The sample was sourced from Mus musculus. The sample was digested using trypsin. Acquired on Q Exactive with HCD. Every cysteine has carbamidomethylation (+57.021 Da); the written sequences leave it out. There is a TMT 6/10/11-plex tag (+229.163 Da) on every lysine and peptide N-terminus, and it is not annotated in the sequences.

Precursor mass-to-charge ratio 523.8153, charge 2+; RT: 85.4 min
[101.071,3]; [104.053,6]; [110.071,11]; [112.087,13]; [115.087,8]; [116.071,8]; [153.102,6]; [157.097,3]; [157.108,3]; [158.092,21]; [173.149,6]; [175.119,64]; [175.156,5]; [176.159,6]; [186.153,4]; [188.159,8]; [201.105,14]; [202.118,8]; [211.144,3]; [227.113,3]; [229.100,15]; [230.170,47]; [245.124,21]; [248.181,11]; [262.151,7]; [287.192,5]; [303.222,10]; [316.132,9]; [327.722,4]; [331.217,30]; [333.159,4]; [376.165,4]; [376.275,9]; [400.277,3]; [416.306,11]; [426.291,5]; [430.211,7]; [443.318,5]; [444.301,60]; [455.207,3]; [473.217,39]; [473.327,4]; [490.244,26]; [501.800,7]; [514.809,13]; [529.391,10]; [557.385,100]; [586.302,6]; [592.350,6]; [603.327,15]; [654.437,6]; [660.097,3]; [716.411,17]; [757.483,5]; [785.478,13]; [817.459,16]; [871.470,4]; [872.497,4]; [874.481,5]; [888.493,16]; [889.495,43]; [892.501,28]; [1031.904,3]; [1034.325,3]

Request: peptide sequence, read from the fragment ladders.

A neutral mass of 1045.616 Da follows from the precursor at m/z 523.8153 with charge 2+.

y series (read from the C-terminus; start 19.018, water plus a proton):
y1 175.119: +156.101 = R
y2 262.151: +87.032 = S
y4 490.244: +228.093 = a mass that would fit D + L/I, or E + V, or M + P, or N + N
y5 603.327: +113.083 = L/I
y6 716.411: +113.084 = L/I
MH+ minus the last y ion: 330.21 = T with the terminal +229.16

b ions, from the N-terminus, starting at a proton (1.007):
b1 331.217: +330.210 = T with the terminal +229.16
b2 444.301: +113.084 = L/I
b3 557.385: +113.084 = L/I
b4 654.437: +97.052 = P
b5 785.478: +131.041 = M
Interval from the last b ion to the full peptide (MH+ less H2O): 243.13 = a mass that would fit R + S

The peptide assignment is TILPMSR, for which the calculated mass is 1045.616 Da. These steps cannot tell L from I.

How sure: near certain
Annotated peaks:
104.05,immonium M
112.09,immonium R-NH3
157.11,y1-H2O
158.09,y1-NH3
175.12,y1
201.11,internal-PM-CO
211.14,internal-LP
229.10,internal-PM
230.17,intact tag
245.12,y2-NH3
262.15,y2
303.22,a1
316.13,internal-PMS
331.22,b1
376.17,y3-NH3
416.31,a2
426.29,b2-H2O
444.30,b2
473.22,y4-NH3
490.24,y4
514.81,precursor-H2O++
529.39,a3
557.39,b3
586.30,y5-NH3
603.33,y5
654.44,b4
716.41,y6
757.48,a5
785.48,b5